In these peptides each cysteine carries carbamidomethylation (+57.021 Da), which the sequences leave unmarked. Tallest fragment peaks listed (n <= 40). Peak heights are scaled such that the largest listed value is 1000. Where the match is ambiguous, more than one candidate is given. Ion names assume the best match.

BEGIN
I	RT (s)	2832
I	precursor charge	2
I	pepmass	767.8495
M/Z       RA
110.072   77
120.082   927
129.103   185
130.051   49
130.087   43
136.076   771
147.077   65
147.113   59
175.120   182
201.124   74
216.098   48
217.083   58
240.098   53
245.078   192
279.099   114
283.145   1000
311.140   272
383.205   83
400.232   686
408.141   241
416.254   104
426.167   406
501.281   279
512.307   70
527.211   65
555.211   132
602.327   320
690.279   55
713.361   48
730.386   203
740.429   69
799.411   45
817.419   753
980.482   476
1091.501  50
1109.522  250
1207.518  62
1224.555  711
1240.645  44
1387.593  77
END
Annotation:
  175.120 y1
  400.232 y3
  501.281 y4
  602.327 y5
  730.386 y6
  817.419 y7
  980.482 y8
  1109.522 y9
  1224.555 y10
  311.140 b2
  426.167 b3
  555.211 b4
  383.205 y3-NH3
  713.361 y6-NH3
  799.411 y7-H2O
  1207.518 y10-NH3
  283.145 a2
  216.098 internal SQ
  217.083 internal DE-CO
  245.078 internal DE
  279.099 internal YD
  408.141 internal YDE
  120.082 F immonium
  136.076 Y immonium
Sequences that fit:
1. FYDEYSQTTPQR [0.99]
PTMs: none
Calculated monoisotopic mass: 1533.6736 Da
Error: +7.1 ppm
Backbone bonds with an ion: 9 of 11
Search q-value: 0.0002
Taxon: Nematostella vectensis
Precursor neutral mass: 1533.684 Da
Order taken from the database: F1-Y2, P10-Q11

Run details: Species sampled: Nematostella vectensis. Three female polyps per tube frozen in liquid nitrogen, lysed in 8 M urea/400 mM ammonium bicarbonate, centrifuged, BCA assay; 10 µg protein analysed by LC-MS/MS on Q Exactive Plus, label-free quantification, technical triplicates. Recorded for this sample: material: whole polyps (3 females pooled); strain: North Carolina population; treatment: control (20 °C, normal conditions). The digestion used trypsin. MS/MS fragmentation: HCD.